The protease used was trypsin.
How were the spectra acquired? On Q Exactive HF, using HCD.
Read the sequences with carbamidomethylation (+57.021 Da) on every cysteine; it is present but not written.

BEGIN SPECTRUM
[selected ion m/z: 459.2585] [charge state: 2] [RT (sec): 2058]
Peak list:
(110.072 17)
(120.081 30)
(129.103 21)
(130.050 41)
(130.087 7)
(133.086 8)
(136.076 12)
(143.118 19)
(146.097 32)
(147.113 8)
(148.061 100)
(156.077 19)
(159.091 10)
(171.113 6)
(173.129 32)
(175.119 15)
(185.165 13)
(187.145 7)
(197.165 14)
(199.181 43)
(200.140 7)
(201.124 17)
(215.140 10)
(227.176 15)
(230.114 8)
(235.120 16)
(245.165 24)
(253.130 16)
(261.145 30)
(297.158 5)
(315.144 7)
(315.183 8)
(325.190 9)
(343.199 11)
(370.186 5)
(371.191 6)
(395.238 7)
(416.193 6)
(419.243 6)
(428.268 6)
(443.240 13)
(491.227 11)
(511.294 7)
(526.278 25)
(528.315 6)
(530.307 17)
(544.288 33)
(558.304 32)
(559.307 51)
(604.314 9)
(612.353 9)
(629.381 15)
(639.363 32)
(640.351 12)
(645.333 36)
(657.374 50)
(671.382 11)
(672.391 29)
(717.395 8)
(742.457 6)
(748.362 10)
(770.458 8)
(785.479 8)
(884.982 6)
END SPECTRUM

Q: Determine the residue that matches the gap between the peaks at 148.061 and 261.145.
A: Observed difference: 113.084. Matching residue: leucine or isoleucine (L/I). Residue mass: 113.084.

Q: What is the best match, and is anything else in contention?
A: KWQTLIE
Est. probability: 98%

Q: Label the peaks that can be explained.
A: y1 at 148.061, b5 at 657.374, y1-H2O at 130.050, b4 at 544.288, b5-H2O at 639.363, y2 at 261.145, b4-H2O at 526.278, a5 at 629.381, b3 at 443.240, b5-NH3 at 640.351, internal QTL at 343.199, imm(W) at 159.091, internal QTL-H2O at 325.190, b2 at 315.183, b6 at 770.458, internal WQT at 416.193

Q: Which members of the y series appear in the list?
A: y1 and y2.